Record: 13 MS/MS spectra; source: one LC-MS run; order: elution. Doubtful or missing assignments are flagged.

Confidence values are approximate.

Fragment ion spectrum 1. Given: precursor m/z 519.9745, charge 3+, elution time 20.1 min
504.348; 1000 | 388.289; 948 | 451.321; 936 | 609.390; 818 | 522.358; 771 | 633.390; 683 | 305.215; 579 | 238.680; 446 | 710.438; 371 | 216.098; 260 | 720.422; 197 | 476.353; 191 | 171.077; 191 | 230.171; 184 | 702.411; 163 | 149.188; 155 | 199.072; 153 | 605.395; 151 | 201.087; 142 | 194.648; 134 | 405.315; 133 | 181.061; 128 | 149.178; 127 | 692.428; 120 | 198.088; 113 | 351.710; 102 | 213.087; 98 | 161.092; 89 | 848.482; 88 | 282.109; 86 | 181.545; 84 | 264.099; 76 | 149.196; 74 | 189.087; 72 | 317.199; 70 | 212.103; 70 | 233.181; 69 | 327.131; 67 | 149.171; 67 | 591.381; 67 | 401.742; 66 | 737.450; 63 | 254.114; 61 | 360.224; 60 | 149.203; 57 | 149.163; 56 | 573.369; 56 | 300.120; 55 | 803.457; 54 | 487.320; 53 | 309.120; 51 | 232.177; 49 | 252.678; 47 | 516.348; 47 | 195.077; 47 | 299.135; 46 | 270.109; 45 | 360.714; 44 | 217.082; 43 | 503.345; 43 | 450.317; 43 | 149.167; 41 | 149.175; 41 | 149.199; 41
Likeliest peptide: K[+304.2071]AESQTSAK[+304.2071] (0.90)
Mods: a TMTpro tag on K1 and a TMTpro tag on K9
Formula: C54[13C]14H118N14[15N]4O22
Theoretical neutral mass: 1556.9019 Da
Observed mass: 1556.902 Da
Ion assignments: 504.348 -> b2, 451.321 -> y1, 609.390 -> y3, 522.358 -> y2, 633.390 -> b3, 305.215 -> tag ion, 710.438 -> y4, 216.098 -> int SQ, 720.422 -> b4, 476.353 -> a2, 171.077 -> int TS-H2O, 702.411 -> b4-H2O, 199.072 -> int ES-H2O, 605.395 -> a3, 201.087 -> int AE, 405.315 -> a1, 692.428 -> y4-H2O, 198.088 -> int SQ-H2O, 351.710 -> b4-H2O++, 161.092 -> int TS-CO, 848.482 -> b5, 189.087 -> int TS, 317.199 -> b3++, 591.381 -> y3-H2O, 487.320 -> b2-NH3, 252.678 -> b2++, 360.714 -> b4++, 217.082 -> int ES

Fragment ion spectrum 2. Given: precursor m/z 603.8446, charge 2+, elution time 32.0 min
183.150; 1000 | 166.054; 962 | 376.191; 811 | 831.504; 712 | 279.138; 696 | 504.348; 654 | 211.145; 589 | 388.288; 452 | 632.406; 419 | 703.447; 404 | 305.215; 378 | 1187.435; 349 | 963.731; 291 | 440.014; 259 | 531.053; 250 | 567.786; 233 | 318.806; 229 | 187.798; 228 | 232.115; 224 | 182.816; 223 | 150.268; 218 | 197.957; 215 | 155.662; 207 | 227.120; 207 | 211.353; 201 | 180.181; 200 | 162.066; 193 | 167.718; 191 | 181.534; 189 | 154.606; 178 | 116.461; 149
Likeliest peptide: K[+304.2071]AQAQPIM[+15.9949] (0.90)
Mods: a TMTpro tag on K1 and oxidation on M8
Formula: C46[13C]7H92N12[15N]2O15S
Theoretical neutral mass: 1205.6763 Da
Observed mass: 1205.675 Da
Ion assignments: 183.150 -> int PI-CO, 166.054 -> y1, 376.191 -> y3, 831.504 -> b5, 279.138 -> y2, 504.348 -> b2, 211.145 -> int PI, 632.406 -> b3, 703.447 -> b4, 305.215 -> tag ion

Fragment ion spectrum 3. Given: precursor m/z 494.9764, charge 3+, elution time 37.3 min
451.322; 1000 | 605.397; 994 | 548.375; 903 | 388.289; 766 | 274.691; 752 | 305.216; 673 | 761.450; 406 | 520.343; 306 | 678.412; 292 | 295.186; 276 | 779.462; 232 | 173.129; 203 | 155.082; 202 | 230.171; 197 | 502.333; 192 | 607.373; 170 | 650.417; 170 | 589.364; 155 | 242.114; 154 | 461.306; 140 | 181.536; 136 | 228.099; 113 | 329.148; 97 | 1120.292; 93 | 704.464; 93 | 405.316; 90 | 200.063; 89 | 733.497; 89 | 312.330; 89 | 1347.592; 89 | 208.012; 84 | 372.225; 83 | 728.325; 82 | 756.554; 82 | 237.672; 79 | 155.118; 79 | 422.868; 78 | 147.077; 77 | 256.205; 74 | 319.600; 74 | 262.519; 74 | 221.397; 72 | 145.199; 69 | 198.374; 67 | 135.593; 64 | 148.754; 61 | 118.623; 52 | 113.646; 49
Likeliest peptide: K[+304.2071]SSATVGPK[+304.2071] (0.95)
Mods: a TMTpro tag on K1 and a TMTpro tag on K9
Formula: C53[13C]14H117N13[15N]4O19
Theoretical neutral mass: 1481.9063 Da
Observed mass: 1481.907 Da
Ion assignments: 451.322 -> y1, 605.397 -> y3, 548.375 -> y2, 274.691 -> y2++, 305.216 -> tag ion, 761.450 -> b5-H2O, 520.343 -> b2, 678.412 -> b4, 295.186 -> b3-H2O++, 779.462 -> b5, 155.082 -> int GP, 502.333 -> b2-H2O, 607.373 -> b3, 650.417 -> a4, 589.364 -> b3-H2O, 704.464 -> y4, 405.316 -> a1

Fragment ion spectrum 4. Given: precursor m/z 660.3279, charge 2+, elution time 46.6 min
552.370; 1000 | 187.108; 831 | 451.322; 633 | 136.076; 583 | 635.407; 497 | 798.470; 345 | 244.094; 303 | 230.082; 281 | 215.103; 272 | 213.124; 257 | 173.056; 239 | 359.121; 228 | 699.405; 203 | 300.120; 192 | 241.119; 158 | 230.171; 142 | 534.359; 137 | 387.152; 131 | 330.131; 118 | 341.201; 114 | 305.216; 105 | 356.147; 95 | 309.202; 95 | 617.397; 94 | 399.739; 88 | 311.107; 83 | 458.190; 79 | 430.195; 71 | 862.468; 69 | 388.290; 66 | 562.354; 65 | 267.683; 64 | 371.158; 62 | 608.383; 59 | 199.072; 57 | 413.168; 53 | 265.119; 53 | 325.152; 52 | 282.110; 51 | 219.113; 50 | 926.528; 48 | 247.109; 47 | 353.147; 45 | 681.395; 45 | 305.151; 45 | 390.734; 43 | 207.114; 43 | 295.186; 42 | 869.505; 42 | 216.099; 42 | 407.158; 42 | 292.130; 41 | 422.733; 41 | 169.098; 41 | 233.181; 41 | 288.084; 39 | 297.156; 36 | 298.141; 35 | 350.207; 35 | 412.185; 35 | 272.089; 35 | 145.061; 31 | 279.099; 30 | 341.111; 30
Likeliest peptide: DVDGAYM[+15.9949]TK[+304.2071] (0.99)
Mods: oxidation on M7 and a TMTpro tag on K9
Formula: C50[13C]7H91N11[15N]2O20S
Theoretical neutral mass: 1318.6400 Da
Observed mass: 1318.641 Da
Ion assignments: 552.370 -> y2, 187.108 -> a2, 451.322 -> y1, 136.076 -> Imm-Y, 635.407 -> y3-CH4SO, 798.470 -> y4-CH4SO, 244.094 -> int DGA, 215.103 -> b2, 173.056 -> int DG, 699.405 -> y3, 534.359 -> y2-H2O, 387.152 -> b4, 330.131 -> b3, 305.216 -> tag ion, 311.107 -> int YM[+15.9949], 458.190 -> b5, 430.195 -> a5, 862.468 -> y4, 926.528 -> y6-CH4SO, 681.395 -> y3-H2O, 869.505 -> y5-CH4SO, 407.158 -> int DGAY, 292.130 -> int GAY, 422.733 -> y4-H2O++, 145.061 -> int DG-CO

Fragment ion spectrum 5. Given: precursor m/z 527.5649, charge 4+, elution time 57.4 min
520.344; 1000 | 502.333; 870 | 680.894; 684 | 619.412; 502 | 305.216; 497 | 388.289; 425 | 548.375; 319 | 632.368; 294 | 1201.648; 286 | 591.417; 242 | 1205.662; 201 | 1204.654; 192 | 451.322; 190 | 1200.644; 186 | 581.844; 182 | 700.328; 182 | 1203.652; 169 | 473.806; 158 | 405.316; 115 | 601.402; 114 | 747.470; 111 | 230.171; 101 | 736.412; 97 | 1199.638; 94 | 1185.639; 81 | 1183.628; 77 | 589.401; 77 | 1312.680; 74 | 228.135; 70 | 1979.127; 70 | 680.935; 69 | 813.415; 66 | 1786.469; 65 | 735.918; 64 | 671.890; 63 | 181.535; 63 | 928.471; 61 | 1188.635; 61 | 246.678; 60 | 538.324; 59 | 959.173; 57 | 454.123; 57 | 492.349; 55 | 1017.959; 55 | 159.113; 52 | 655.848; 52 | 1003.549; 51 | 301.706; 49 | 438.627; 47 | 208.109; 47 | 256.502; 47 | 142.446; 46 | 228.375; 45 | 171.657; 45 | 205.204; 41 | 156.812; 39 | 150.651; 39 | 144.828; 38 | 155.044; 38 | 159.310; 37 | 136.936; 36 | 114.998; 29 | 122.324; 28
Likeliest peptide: K[+304.2071]SVQPTSEERIPK[+304.2071] (0.99)
Mods: a TMTpro tag on K1 and a TMTpro tag on K13
Formula: C80[13C]14H161N21[15N]4O28
Theoretical neutral mass: 2106.2294 Da
Observed mass: 2106.230 Da
Ion assignments: 520.344 -> b2, 502.333 -> b2-H2O, 680.894 -> y9++, 619.412 -> b3, 305.216 -> tag ion, 548.375 -> y2, 632.368 -> y8++, 591.417 -> a3, 451.322 -> y1, 581.844 -> y7++, 700.328 -> int PTSEER, 473.806 -> y5++, 405.316 -> a1, 601.402 -> b3-H2O, 747.470 -> b4, 736.412 -> y10-NH3++, 228.135 -> int VQ, 735.918 -> y10-H2O++, 671.890 -> y9-H2O++, 538.324 -> y6++, 492.349 -> a2

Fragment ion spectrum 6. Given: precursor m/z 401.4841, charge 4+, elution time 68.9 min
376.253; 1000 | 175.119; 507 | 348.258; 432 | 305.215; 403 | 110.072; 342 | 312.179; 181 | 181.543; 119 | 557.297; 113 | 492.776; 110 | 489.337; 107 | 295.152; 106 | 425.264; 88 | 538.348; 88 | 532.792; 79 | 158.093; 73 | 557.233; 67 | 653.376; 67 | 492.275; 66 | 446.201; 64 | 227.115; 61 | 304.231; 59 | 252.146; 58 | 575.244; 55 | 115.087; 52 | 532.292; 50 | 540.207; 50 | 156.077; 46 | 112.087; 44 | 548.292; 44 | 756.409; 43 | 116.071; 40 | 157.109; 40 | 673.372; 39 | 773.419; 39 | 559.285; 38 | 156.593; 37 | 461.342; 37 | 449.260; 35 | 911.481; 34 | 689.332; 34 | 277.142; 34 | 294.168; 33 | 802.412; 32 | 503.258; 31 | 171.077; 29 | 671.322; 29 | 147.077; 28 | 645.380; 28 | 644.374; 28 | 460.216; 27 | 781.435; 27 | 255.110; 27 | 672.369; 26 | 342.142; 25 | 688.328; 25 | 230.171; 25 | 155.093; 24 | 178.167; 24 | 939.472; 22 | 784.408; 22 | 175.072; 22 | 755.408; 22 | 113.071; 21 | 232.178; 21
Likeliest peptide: [+304.2071]-AIESSRDLLHR isolated at M+2 (0.99)
Mods: a TMTpro tag on the N-terminus
Formula: C62[13C]7H118N20[15N]2O21
Theoretical neutral mass: 1599.9017 Da
Observed mass: 1601.907 Da (M+2 peak)
Ion assignments: 376.253 -> b1, 175.119 -> y1, 348.258 -> a1, 305.215 -> tag ion, 110.072 -> Imm-H, 312.179 -> y2, 492.776 -> y8++ 13C, 489.337 -> b2, 295.152 -> y2-NH3, 425.264 -> y3, 538.348 -> y4, 532.792 -> b7++ 13C, 158.093 -> y1-NH3, 653.376 -> y5, 492.275 -> y8++, 446.201 -> int SSRD, 532.292 -> b7++, 112.087 -> Imm-R-NH3, 157.109 -> y1-H2O, 156.593 -> y2++, 461.342 -> a2, 294.168 -> y2-H2O, 147.077 -> int SS-CO, 645.380 -> b9++, 460.216 -> int ESSR, 175.072 -> int SS

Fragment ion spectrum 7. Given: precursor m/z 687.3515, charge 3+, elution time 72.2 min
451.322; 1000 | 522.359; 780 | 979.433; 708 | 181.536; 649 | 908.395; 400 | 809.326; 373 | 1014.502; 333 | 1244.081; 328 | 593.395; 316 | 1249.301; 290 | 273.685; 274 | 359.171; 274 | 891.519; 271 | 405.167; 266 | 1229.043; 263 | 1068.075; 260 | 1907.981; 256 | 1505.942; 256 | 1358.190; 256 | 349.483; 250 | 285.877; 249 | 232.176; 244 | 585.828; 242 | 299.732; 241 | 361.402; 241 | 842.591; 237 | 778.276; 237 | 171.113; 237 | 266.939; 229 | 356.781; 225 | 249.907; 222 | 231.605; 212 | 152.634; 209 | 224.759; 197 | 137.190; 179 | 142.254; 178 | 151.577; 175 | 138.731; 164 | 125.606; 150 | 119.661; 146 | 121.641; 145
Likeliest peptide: M[+15.9949]DENRFVAVTSSNAAK[+304.2071] (0.90)
Mods: oxidation on M1 and a TMTpro tag on K16
Formula: C80[13C]7H143N23[15N]2O30S
Theoretical neutral mass: 2059.0329 Da
Observed mass: 2059.033 Da
Ion assignments: 451.322 -> y1, 522.359 -> y2, 979.433 -> b8, 908.395 -> b7, 809.326 -> b6, 1014.502 -> b9-CH4SO, 593.395 -> y3, 405.167 -> b6++

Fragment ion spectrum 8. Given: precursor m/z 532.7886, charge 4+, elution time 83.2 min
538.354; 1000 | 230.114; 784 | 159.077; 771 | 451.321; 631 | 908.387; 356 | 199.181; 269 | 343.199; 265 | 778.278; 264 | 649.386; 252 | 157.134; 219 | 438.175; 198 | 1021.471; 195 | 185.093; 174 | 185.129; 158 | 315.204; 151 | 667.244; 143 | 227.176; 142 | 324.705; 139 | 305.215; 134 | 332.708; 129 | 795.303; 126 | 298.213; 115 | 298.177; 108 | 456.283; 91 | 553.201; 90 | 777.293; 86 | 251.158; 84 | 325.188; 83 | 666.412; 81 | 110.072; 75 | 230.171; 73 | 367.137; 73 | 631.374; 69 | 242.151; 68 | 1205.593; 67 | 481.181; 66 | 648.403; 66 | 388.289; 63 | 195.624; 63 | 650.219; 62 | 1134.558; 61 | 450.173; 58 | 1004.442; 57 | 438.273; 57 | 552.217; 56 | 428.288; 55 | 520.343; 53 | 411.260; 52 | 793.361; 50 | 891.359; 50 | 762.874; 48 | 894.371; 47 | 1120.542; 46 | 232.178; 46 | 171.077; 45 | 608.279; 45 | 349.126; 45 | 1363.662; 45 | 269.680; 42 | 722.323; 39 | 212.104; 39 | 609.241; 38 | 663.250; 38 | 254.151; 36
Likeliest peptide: SAALLLQNDHNADVQSK[+304.2071] (0.99)
Mods: a TMTpro tag on K17
Formula: C84[13C]7H151N25[15N]2O31
Theoretical neutral mass: 2127.1245 Da
Observed mass: 2127.125 Da
Ion assignments: 538.354 -> y2, 230.114 -> b3, 159.077 -> b2, 451.321 -> y1, 199.181 -> int LL-CO, 343.199 -> b4, 649.386 -> y3-NH3, 157.134 -> int AL-CO, 438.175 -> int DHNA, 185.129 -> int AL, 315.204 -> a4, 227.176 -> int LL, 324.705 -> y3-H2O++, 305.215 -> tag ion, 298.213 -> int ALL, 456.283 -> b5, 325.188 -> b4-H2O, 666.412 -> y3, 110.072 -> Imm-H, 367.137 -> int NDH, 242.151 -> int LQ, 481.181 -> int NDHN, 648.403 -> y3-H2O, 438.273 -> b5-H2O, 428.288 -> a5, 520.343 -> y2-H2O, 1363.662 -> b13, 269.680 -> y2++, 212.104 -> b3-H2O

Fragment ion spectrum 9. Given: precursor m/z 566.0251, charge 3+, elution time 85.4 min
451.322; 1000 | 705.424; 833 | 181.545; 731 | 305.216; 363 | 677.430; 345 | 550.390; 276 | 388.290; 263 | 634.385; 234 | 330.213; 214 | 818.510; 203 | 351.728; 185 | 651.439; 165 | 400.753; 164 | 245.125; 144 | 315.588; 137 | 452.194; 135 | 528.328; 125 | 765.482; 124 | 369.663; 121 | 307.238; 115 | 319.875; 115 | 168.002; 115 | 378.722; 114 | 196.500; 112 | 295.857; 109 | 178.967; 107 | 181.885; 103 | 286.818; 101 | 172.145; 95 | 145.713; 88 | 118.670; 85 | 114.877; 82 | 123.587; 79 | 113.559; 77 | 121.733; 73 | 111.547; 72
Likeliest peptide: K[+304.2071]GSGAILNTVK[+304.2071] (0.95)
Mods: a TMTpro tag on K1 and a TMTpro tag on K11
Formula: C63[13C]14H136N16[15N]4O21
Theoretical neutral mass: 1695.0540 Da
Observed mass: 1695.053 Da
Ion assignments: 451.322 -> y1, 705.424 -> b5, 305.216 -> tag ion, 677.430 -> a5, 550.390 -> y2, 634.385 -> b4, 818.510 -> b6, 651.439 -> y3, 400.753 -> b6-H2O++, 765.482 -> y4

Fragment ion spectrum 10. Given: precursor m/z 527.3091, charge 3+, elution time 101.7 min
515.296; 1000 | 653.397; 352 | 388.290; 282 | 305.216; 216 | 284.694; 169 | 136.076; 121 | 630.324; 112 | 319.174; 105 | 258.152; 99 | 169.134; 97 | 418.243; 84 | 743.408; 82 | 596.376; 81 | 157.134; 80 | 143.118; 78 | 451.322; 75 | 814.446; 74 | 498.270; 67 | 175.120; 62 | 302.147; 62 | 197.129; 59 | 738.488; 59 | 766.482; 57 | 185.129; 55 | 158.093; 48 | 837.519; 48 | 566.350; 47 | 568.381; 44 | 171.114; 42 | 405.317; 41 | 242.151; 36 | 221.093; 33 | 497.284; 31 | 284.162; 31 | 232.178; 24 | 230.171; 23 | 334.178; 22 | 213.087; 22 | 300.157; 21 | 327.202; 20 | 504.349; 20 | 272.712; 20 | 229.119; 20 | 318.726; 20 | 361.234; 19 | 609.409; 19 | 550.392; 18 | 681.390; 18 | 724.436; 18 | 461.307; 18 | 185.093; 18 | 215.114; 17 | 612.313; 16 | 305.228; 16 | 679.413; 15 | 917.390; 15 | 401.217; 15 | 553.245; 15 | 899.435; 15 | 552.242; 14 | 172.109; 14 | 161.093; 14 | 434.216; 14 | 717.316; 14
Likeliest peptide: K[+304.2071]YGLALDPVSGR (0.65) or [+304.2071]-KYGLALDPVSGR (0.35)
Observed mass: 1578.905 Da
Ion assignments (top candidate): 515.296 -> y5, 653.397 -> b3, 305.216 -> tag ion, 136.076 -> Imm-Y, 630.324 -> y6, 319.174 -> y3, 258.152 -> y5++, 169.134 -> int PV-CO, 418.243 -> y4, 743.408 -> y7, 596.376 -> b2, 157.134 -> int LA-CO, 143.118 -> int GL-CO, 814.446 -> y8, 498.270 -> y5-NH3, 175.120 -> y1, 302.147 -> y3-NH3, 197.129 -> int PV, 738.488 -> a4, 766.482 -> b4, 185.129 -> int LA, 158.093 -> y1-NH3, 837.519 -> b5, 568.381 -> a2, 171.114 -> int GL, 405.317 -> a1, 242.151 -> int GLA, 221.093 -> int YG, 497.284 -> y5-H2O, 284.162 -> int PVS, 334.178 -> int YGL, 213.087 -> int DP, 300.157 -> int ALD, 327.202 -> b3++, 229.119 -> int LD, 185.093 -> int DP-CO, 215.114 -> y2-NH3, 612.313 -> y6-H2O, 401.217 -> y4-NH3

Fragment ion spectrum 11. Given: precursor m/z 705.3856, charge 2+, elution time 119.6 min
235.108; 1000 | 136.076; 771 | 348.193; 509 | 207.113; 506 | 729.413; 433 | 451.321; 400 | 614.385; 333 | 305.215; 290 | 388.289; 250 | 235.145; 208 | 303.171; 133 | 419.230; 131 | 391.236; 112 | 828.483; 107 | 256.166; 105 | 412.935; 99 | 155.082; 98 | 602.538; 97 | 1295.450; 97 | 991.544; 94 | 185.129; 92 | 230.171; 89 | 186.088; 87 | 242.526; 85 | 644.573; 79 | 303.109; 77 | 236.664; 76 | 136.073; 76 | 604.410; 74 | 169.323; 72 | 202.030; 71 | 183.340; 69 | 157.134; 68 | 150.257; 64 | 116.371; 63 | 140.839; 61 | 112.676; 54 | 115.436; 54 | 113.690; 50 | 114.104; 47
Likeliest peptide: YALAYVDYK[+304.2071] (0.99)
Mods: a TMTpro tag on K9
Formula: C62[13C]7H101N11[15N]2O18
Theoretical neutral mass: 1408.7563 Da
Observed mass: 1408.757 Da
Ion assignments: 235.108 -> b2, 136.076 -> Imm-Y, 348.193 -> b3, 207.113 -> a2, 729.413 -> y3, 451.321 -> y1, 614.385 -> y2, 305.215 -> tag ion, 419.230 -> b4, 391.236 -> a4, 828.483 -> y4, 256.166 -> int ALA, 991.544 -> y5, 185.129 -> int AL, 157.134 -> int AL-CO

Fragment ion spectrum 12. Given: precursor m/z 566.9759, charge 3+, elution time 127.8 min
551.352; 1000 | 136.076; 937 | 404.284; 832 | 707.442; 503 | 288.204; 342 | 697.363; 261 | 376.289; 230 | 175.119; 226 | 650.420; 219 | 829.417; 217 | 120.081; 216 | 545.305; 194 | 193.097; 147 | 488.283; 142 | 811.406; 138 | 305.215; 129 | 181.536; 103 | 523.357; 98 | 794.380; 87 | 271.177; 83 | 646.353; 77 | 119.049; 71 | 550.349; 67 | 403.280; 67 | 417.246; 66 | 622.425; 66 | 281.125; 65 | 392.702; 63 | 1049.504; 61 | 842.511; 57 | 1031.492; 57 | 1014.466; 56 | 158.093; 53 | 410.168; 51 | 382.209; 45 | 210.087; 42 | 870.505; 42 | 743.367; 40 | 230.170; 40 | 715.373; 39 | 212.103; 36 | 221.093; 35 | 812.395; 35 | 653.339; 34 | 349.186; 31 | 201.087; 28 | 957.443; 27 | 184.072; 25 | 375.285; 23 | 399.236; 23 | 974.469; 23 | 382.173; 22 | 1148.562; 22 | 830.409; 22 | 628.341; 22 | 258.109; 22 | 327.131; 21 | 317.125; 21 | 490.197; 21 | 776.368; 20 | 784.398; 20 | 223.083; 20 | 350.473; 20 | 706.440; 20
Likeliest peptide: [+304.2071]-VFVGYNS[-18.0106]TGAELR (0.80) or [+304.2071]-VFVGYNST[-18.0106]GAELR (0.10)
Observed mass: 1697.906 Da
Ion assignments (top candidate): 551.352 -> b2, 136.076 -> Imm-Y, 404.284 -> b1, 707.442 -> b4, 288.204 -> y2, 697.363 -> y7-H2O, 376.289 -> a1, 175.119 -> y1, 650.420 -> b3, 829.417 -> y8, 120.081 -> Imm-F, 545.305 -> y5, 193.097 -> int GY-CO, 488.283 -> y4, 811.406 -> y8-H2O, 305.215 -> tag ion, 523.357 -> a2, 271.177 -> y2-NH3, 646.353 -> y6, 417.246 -> y3, 622.425 -> a3, 1049.504 -> y10, 842.511 -> a5, 1031.492 -> y10-H2O, 158.093 -> y1-NH3, 870.505 -> b5, 715.373 -> y7, 221.093 -> int GY, 812.395 -> y8-NH3, 349.186 -> y7-H2O++, 201.087 -> int AE, 184.072 -> int NS[-18.0106], 399.236 -> y3-H2O, 974.469 -> y9-H2O, 1148.562 -> y11, 628.341 -> y6-H2O, 258.109 -> int GAE

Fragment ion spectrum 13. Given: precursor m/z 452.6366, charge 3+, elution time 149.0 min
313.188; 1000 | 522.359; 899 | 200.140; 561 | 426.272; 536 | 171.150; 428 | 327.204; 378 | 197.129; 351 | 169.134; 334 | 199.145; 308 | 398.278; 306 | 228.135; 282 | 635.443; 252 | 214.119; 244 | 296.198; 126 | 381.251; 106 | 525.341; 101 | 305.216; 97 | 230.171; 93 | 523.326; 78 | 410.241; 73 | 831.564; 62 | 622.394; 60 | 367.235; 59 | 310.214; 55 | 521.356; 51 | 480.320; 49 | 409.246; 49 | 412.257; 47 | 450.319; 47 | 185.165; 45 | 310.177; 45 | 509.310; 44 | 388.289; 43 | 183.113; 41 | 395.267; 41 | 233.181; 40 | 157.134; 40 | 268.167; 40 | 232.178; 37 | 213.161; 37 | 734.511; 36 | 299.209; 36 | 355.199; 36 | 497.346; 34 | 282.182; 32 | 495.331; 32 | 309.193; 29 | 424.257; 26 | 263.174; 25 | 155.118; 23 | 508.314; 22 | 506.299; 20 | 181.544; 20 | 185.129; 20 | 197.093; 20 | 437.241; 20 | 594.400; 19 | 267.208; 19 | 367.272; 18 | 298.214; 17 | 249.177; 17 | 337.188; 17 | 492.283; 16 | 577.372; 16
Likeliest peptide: VVNIVPVIAK[+304.2071] (0.99)
Mods: a TMTpro tag on K10
Formula: C58[13C]7H115N13[15N]2O15
Theoretical neutral mass: 1354.8873 Da
Observed mass: 1354.888 Da
Ion assignments: 313.188 -> b3, 522.359 -> y2, 200.140 -> int NI-CO, 426.272 -> b4, 171.150 -> a2, 327.204 -> int VNI, 197.129 -> int VP, 169.134 -> int VP-CO, 199.145 -> b2, 398.278 -> a4, 228.135 -> int NI, 635.443 -> y3, 214.119 -> int VN, 296.198 -> int VPV, 381.251 -> int PVIA, 525.341 -> b5, 305.216 -> tag ion, 831.564 -> y5, 622.394 -> b6, 310.214 -> int IVP, 409.246 -> b4-NH3, 185.165 -> int IV-CO, 157.134 -> int IA-CO, 213.161 -> int IV, 734.511 -> y4, 497.346 -> a5, 424.257 -> int NIVP, 508.314 -> b5-NH3, 185.129 -> int IA, 594.400 -> a6

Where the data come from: Source species: Mus musculus. Proteolytic enzyme: trypsin. The spectra were recorded on Orbitrap Fusion.